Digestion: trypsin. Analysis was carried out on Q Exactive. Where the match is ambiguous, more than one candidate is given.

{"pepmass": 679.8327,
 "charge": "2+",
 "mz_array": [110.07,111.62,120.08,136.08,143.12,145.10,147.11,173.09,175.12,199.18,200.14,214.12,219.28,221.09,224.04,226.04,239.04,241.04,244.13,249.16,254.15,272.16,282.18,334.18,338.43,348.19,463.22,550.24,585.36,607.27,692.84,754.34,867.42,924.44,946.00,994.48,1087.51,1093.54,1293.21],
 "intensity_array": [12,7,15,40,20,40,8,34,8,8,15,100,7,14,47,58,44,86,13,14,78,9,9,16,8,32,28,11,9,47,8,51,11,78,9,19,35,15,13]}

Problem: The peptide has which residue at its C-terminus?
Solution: Lysine (K).

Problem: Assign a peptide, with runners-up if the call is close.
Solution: GTIYGLFGSN[Deamidated]GSGK
Estimated confidence: very strong

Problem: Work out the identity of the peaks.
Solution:
924.44 → y(10)
254.15 → b(3)-H2O
754.34 → y(8)
607.27 → y(7)
136.08 → Y immonium
1087.51 → y(11)
348.19 → y(4)
463.22 → y(5)
334.18 → internal IYG
120.08 → F immonium
221.09 → internal YG
867.42 → y(9)
550.24 → y(6)
272.16 → b(3)
147.11 → y(1)

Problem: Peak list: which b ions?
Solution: b3.